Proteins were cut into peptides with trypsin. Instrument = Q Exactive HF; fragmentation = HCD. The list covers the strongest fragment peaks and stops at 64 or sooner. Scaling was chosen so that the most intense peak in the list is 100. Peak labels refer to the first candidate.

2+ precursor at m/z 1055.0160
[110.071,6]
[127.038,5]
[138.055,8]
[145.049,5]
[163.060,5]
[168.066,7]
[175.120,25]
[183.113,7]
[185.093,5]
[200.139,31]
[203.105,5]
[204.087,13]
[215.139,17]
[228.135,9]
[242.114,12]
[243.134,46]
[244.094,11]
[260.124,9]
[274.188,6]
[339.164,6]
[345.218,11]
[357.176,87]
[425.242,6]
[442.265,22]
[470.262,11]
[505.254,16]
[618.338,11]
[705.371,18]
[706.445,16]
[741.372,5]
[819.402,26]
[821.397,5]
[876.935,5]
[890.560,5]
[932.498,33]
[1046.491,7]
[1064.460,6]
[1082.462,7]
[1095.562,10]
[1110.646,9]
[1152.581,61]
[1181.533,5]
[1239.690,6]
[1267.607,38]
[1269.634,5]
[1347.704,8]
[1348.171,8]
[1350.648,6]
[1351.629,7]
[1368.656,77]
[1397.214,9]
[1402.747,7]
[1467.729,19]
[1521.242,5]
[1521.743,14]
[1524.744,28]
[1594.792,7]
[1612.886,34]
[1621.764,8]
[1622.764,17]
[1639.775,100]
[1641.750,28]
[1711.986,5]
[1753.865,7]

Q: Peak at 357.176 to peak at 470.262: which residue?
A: Delta = 113.086; match: leucine or isoleucine (L/I) (residue mass 113.084).

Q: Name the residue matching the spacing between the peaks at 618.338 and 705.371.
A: A difference of 87.033 is observed; it matches serine (S), residue mass 87.032.

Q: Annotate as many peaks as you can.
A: {"175.120": "y(1)", "274.188": "y(2)", "505.254": "y(4)", "618.338": "y(5)", "705.371": "y(6)", "932.498": "y(8)", "1095.562": "y(9)", "1152.581": "y(10)", "1267.607": "y(11)", "1368.656": "y(12)", "1467.729": "y(13)", "1524.744": "y(14)", "1639.775": "y(15)", "876.935": "y(16)^2", "243.134": "b(2)", "357.176": "b(3)", "470.262": "b(4)", "741.372": "b(7)", "1350.648": "y(12)-H2O", "1351.629": "y(12)-NH3", "1621.764": "y(15)-H2O", "339.164": "b(3)-H2O", "215.139": "a(2)", "442.265": "a(4)", "200.139": "int NI-CO", "228.135": "int NI", "244.094": "int EN"}

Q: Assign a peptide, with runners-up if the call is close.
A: LENIN(+0.98)GVTDGYLNSLC(+57.02)AVR [0.99]

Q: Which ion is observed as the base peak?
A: The ion at m/z 1639.775 is y(15), corresponding to the last 15 residues (NGVTDGYLNSLCAVR), charge 1+.

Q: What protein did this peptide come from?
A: Desmoplakin (DSP, E1BKT9), residues 763 to 781.